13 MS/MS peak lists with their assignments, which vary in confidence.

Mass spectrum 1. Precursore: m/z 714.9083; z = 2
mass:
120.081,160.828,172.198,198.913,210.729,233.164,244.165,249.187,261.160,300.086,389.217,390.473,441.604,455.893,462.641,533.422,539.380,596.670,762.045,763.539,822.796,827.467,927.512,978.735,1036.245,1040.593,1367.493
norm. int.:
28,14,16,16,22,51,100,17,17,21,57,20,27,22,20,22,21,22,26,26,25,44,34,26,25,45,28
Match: FLQIVDENLLPK
Assignment confidence: 90%
Precursor error: -0.3 ppm
Intensity explained: 42%
Precursor neutral mass: 1427.802 Da
Order taken from the database: F1-L2, V5-L10, P11-K12
Annotation:
* 120.081 = immonium F
* 233.164 = a2
* 244.165 = y2
* 261.160 = b2
* 389.217 = b3
* 927.512 = y8
* 1040.593 = y9

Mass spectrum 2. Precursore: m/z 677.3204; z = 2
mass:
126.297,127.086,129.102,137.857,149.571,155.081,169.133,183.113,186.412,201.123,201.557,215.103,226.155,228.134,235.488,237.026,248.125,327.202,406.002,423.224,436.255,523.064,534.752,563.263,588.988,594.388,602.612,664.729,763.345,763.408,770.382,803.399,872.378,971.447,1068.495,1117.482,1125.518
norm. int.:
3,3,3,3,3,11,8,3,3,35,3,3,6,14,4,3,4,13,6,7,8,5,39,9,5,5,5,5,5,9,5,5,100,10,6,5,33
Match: EVGPVGNYDFEK
Assignment confidence: 90%
Precursor error: +1.0 ppm
Intensity explained: 64%
Precursor neutral mass: 1352.626 Da
Order taken from the database: E1-V2, G6-D9, F10-K12
Annotation:
* 127.086 = int GP-28
* 129.102 = y1-18
* 155.081 = int GP
* 201.123 = a2
* 423.224 = y3
* 534.752 = y9^2
* 563.263 = y10^2
* 872.378 = y7
* 971.447 = y8
* 1068.495 = y9
* 1125.518 = y10

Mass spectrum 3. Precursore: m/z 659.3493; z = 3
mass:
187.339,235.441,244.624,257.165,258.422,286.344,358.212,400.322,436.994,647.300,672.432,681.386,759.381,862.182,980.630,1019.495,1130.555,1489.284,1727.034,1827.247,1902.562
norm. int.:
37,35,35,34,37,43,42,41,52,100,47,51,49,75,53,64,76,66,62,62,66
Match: VPTNGLVLYTGTIVNDDGK
Assignment confidence: 60%
Precursor neutral mass: 1975.026 Da
Annotation:
* 647.300 = y6
* 681.386 = b7
* 1019.495 = y10

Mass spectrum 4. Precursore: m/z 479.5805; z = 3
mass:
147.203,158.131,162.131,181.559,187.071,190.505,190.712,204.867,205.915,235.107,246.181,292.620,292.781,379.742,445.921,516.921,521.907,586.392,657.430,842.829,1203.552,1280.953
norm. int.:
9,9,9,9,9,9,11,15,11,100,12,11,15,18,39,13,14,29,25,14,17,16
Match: DFGEETTALNIVK
Assignment confidence: 90%
Precursor error: +0.1 ppm
Intensity explained: 47%
Protein's organism: Arabidopsis thaliana
Precursor neutral mass: 1435.720 Da
Order taken from the database: D1-T6, L9-I11, V12-K13
Annotation:
* 187.071 = int GE
* 235.107 = a2
* 246.181 = y2
* 379.742 = y7^2
* 586.392 = y5
* 657.430 = y6

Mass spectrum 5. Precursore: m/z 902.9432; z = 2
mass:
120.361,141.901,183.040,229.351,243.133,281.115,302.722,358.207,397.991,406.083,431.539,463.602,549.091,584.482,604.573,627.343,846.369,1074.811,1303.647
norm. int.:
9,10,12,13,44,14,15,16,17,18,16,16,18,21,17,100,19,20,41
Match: IEMQGDDLYLPTAPNK
Assignment confidence: 90%
Precursor error: +0.3 ppm
Intensity explained: 46%
Precursor neutral mass: 1803.872 Da
Order taken from the database: I1-E2, M3-Q4, G5-L10, P11-A13, P14-K16
Annotation:
* 243.133 = b2
* 358.207 = y3
* 627.343 = y6
* 1303.647 = y12

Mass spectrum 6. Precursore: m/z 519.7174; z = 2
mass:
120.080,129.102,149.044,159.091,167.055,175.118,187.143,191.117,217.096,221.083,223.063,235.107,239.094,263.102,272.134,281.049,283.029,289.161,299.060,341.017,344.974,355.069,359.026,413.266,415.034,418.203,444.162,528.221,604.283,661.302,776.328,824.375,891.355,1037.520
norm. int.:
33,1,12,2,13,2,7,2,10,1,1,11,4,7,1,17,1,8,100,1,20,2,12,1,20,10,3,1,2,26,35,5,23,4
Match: FDDGWENR
Assignment confidence: 99%
Precursor error: -0.0 ppm
Intensity explained: 40%
Precursor neutral mass: 1037.420 Da
Order taken from the database: none
Annotation:
* 120.080 = immonium F
* 159.091 = immonium W
* 175.118 = y1
* 235.107 = a2
* 263.102 = b2
* 272.134 = y2-17
* 289.161 = y2
* 418.203 = y3
* 604.283 = y4
* 661.302 = y5
* 776.328 = y6
* 891.355 = y7

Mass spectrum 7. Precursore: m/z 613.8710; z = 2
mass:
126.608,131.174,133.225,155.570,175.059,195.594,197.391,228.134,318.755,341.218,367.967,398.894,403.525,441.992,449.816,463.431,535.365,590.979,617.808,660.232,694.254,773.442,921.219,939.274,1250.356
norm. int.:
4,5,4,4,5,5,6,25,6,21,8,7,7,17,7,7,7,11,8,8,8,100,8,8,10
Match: LNLIPIESSLK
Assignment confidence: 90%
Precursor error: -0.6 ppm
Intensity explained: 48%
Precursor neutral mass: 1225.727 Da
Order taken from the database: L1-N2, P5-K11
Annotation:
* 228.134 = b2
* 341.218 = b3
* 773.442 = y7

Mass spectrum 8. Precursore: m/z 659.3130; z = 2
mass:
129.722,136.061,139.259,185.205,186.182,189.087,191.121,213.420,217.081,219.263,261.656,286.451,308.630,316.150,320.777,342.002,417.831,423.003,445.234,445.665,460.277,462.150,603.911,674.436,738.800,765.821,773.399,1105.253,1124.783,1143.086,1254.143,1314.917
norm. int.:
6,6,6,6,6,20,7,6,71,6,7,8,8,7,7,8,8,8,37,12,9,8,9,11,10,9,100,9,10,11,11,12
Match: SEVNDPDTVVDK
Assignment confidence: 90%
Precursor error: +1.4 ppm
Intensity explained: 45%
Precursor neutral mass: 1316.611 Da
Order taken from the database: S1-E2, N4-D5, P6-T8, V9-K12
Annotation:
* 189.087 = a2
* 217.081 = b2
* 316.150 = b3
* 460.277 = y4
* 773.399 = y7

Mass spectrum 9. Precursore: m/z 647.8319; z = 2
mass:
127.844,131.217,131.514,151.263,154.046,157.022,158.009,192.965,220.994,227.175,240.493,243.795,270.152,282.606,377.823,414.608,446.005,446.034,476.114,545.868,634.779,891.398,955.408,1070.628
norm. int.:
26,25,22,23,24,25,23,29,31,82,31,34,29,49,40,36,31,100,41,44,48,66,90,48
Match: LLISSATM[Oxidation]DAEK
Assignment confidence: 60%
Precursor neutral mass: 1293.649 Da
Annotation:
* 227.175 = b2
* 955.408 = y9

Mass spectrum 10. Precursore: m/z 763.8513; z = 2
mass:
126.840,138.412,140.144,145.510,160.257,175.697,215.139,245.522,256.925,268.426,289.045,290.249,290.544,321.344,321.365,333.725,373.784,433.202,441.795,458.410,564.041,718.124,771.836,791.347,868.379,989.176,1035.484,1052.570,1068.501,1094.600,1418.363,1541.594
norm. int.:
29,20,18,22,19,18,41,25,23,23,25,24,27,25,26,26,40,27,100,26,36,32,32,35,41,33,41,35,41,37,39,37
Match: ELSESLNSFSDNGK
Assignment confidence: 60%
Precursor neutral mass: 1525.688 Da
Annotation:
* 215.139 = a2
* 433.202 = y4
* 868.379 = y8
* 1068.501 = y10

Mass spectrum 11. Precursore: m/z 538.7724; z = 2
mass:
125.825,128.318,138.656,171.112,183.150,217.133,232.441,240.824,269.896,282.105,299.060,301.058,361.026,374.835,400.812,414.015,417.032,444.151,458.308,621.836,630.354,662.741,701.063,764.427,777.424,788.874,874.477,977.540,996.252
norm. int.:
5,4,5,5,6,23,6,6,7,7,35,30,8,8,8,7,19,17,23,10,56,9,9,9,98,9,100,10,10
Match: DSPFGDVALR
Assignment confidence: 90%
Precursor error: +0.4 ppm
Intensity explained: 52%
Precursor neutral mass: 1075.530 Da
Order taken from the database: D1-S2, G5-D6, V7-R10
Annotation:
* 171.112 = int VA
* 282.105 = b3-18
* 458.308 = y4
* 630.354 = y6
* 777.424 = y7
* 874.477 = y8

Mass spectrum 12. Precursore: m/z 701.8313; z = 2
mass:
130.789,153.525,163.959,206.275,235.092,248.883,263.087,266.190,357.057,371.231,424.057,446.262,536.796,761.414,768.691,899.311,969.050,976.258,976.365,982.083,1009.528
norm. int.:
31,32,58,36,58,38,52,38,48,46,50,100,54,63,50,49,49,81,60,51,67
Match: MMMTFSVFPSPK
Assignment confidence: 90%
Precursor error: -1.0 ppm
Intensity explained: 22%
Precursor neutral mass: 1401.648 Da
Order taken from the database: T4-F5, S6-K12
Annotation:
* 235.092 = a2
* 263.087 = b2
* 761.414 = y7
* 1009.528 = y9

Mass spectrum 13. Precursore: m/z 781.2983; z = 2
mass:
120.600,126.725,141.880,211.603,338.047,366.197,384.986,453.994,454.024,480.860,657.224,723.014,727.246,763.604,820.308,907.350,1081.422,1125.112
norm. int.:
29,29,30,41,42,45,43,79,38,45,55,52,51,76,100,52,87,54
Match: LEDDGPDDDDDGQR
Assignment confidence: 60%
Precursor neutral mass: 1560.582 Da
Annotation:
* 820.308 = y7

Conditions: The sample originates from Arabidopsis thaliana. Co-immunoprecipitation with anti-YFP beads coupled to shotgun proteomics was used to identify proteins bound to the plastid protein MKIP1 in Arabidopsis lines expressing MKIP1-YFP, with untransformed wild-type (Col-0) plants as controls. Three independent experiments with multiple replicate plants were analysed separately. The enzyme used for digestion was trypsin. Data acquired on Q Exactive. The software merged each recognised isotope cluster into one peak at charge 1.